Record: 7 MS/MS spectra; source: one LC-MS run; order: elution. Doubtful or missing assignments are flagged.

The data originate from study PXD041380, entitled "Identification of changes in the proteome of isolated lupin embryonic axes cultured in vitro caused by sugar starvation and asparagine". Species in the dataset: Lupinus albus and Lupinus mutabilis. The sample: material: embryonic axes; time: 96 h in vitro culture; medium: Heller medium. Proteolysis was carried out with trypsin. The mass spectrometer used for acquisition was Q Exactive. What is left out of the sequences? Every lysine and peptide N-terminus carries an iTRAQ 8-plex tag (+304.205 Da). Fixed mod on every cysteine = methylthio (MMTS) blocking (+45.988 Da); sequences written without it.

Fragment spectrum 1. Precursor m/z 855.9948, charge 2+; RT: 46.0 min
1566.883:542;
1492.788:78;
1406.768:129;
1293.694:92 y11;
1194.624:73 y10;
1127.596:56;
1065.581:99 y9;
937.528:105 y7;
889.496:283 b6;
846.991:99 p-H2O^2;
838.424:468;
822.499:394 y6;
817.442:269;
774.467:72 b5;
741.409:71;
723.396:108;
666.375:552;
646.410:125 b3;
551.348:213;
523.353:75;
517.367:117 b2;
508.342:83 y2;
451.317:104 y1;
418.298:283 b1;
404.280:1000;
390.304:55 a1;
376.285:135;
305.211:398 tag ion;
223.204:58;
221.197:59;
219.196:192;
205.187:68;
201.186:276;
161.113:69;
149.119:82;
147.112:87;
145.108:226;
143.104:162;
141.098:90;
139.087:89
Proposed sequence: LVEGAN(+0.98)GGSIGK [confident, 99%]

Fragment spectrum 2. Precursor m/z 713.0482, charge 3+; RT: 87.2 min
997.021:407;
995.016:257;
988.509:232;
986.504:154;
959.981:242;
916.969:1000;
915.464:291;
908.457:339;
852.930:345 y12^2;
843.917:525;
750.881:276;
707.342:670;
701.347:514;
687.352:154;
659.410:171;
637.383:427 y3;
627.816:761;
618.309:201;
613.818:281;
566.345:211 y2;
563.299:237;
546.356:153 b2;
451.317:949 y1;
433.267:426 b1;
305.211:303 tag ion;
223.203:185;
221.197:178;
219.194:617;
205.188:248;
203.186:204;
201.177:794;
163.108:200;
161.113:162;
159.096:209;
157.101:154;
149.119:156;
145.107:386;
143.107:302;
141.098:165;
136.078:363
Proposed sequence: QLLNESNEFVADK + a sodium ion in place of a proton (+21.982 Da) (site open) [possible, 40%]

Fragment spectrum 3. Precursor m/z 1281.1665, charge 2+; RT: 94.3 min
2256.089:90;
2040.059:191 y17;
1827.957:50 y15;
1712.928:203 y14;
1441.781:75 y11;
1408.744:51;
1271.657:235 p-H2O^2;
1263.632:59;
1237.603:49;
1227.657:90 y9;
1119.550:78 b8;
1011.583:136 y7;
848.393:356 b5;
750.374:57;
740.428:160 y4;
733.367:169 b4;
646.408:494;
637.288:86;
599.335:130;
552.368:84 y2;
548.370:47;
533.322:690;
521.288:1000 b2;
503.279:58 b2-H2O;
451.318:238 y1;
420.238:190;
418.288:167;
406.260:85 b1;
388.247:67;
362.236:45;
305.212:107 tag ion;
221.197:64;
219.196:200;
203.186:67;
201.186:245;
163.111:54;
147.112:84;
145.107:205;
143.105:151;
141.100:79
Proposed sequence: TDPDN(+0.98)GTITITDTGIGMTK via the M+1 peak [probable, 90%]

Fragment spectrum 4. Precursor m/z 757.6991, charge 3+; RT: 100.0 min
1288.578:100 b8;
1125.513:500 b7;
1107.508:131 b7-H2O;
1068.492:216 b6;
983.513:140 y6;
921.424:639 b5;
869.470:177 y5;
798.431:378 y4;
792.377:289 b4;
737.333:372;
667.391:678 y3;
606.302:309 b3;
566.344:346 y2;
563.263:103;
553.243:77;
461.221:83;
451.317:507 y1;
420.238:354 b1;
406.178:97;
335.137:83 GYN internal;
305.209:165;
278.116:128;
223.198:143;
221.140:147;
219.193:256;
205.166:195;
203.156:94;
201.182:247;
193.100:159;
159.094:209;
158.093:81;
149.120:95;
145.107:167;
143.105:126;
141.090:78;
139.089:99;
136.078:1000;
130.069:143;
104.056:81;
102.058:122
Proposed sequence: N(+0.98)GEWEFGYNAMTDK [confident, 99%]

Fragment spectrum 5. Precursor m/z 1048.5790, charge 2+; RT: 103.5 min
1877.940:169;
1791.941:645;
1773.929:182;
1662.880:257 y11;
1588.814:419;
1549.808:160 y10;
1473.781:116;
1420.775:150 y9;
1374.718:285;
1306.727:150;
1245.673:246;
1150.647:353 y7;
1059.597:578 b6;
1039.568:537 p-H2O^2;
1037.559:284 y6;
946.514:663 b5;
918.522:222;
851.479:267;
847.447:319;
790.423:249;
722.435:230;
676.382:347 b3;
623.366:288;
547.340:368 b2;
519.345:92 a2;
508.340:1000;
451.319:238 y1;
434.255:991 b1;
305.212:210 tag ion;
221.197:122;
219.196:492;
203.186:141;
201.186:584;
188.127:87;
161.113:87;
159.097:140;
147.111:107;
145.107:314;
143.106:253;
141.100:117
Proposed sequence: ELERNIEPSWSK [probable, 95%]

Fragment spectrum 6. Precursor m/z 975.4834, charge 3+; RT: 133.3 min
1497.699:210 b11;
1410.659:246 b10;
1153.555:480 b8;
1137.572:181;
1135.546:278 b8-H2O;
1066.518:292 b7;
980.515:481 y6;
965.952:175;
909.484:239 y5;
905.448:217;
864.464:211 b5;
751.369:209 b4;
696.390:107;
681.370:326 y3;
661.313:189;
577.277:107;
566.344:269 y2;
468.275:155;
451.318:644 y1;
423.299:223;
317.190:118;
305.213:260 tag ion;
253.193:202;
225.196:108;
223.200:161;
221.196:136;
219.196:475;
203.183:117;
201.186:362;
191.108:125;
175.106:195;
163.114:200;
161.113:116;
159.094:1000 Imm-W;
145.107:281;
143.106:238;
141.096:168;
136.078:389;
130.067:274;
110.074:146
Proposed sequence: TTEDISDSWASMTTIADLN(+0.98)DK via the M+1 peak [probable, 90%]

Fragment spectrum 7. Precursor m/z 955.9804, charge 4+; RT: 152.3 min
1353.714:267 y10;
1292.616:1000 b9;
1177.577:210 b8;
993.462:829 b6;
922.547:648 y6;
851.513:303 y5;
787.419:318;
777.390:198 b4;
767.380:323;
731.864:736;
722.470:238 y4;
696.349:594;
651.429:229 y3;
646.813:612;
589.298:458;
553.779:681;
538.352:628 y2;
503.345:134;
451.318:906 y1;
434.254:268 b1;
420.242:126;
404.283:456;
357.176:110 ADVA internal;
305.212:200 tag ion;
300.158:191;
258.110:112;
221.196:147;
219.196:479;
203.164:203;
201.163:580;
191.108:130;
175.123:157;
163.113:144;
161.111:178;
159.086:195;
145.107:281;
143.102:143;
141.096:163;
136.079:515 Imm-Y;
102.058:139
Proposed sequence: EVEDSELADVAAVSAGNNYEVGNM(+15.99)IAEALSK via the M+1 peak [possible, 55%]; else EVEDSELADVAAVSAGN(+0.98)NYEVGNM(+15.99)IAEALSK [unlikely, 15%]; else EVEDSELADVAAVSAGNN(+0.98)YEVGNM(+15.99)IAEALSK [unlikely, 15%]; else EVEDSELADVAAVSAGNNYEVGN(+0.98)M(+15.99)IAEALSK [unlikely, 5%]